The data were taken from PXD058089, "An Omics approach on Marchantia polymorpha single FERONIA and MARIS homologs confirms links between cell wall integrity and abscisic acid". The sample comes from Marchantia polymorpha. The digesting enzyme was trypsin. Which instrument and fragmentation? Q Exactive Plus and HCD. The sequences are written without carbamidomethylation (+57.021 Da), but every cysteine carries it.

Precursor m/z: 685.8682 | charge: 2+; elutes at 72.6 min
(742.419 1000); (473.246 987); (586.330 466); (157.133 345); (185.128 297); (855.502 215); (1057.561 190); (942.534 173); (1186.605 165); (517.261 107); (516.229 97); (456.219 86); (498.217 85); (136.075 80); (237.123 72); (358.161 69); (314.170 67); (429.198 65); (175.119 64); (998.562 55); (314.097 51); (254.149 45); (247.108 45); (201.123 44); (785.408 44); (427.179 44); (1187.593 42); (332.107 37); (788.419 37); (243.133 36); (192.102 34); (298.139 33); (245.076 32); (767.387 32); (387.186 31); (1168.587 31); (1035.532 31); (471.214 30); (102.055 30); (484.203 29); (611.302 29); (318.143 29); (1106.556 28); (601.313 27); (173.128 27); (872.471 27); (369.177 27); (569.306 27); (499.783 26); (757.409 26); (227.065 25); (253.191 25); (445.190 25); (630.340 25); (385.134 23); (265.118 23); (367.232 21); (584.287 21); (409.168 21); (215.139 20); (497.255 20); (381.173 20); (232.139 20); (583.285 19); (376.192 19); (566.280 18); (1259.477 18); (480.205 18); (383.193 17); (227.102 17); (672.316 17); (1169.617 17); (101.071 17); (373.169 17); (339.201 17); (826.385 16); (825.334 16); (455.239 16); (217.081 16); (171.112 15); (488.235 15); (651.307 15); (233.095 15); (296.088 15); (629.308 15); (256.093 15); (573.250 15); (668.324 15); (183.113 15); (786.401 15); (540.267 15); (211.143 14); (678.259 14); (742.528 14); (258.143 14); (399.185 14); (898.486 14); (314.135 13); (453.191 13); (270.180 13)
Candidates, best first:
1. ALEDSLGVIPSNR, very strong
Mass error: +1.2 ppm
Bonds covered: 9 of 12
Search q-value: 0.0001
Protein: glucan 1,3-beta-glucosidase (MARPO_0075s0023, A0A2R6WM16)
Residues: 215-227
Organism: Marchantia polymorpha
Order taken from the database: A1-L2, G7-V8, S11-N12
Labelled peaks: 175.119 -> y1 | 376.192 -> y3 | 473.246 -> y4 | 586.330 -> y5 | 742.419 -> y7 | 855.502 -> y8 | 942.534 -> y9 | 1057.561 -> y10 | 1186.605 -> y11 | 185.128 -> b2 | 314.170 -> b3 | 429.198 -> b4 | 516.229 -> b5 | 629.308 -> b6 | 785.408 -> b8 | 898.486 -> b9 | 455.239 -> y4-H2O | 456.219 -> y4-NH3 | 569.306 -> y5-NH3 | 1168.587 -> y11-H2O | 498.217 -> b5-H2O | 611.302 -> b6-H2O | 668.324 -> b7-H2O | 767.387 -> b8-H2O | 157.133 -> a2 | 488.235 -> a5 | 601.313 -> a6 | 757.409 -> a8 | 171.112 -> int(LG) | 173.128 -> int(SL-CO) | 183.113 -> int(SL-H2O) | 201.123 -> int(SL) | 211.143 -> int(IP) | 215.139 -> int(LE-CO) | 217.081 -> int(ED-CO) | 227.065 -> int(ED-H2O) | 243.133 -> int(LE) | 245.076 -> int(ED) | 258.143 -> int(SLG) | 270.180 -> int(LGV) | 314.097 -> int(EDS-H2O) | 332.107 -> int(EDS) | 358.161 -> int(LED) | 367.232 -> int(GVIP) | 373.169 -> int(DSLG) | 445.190 -> int(LEDS) | 102.055 -> imm E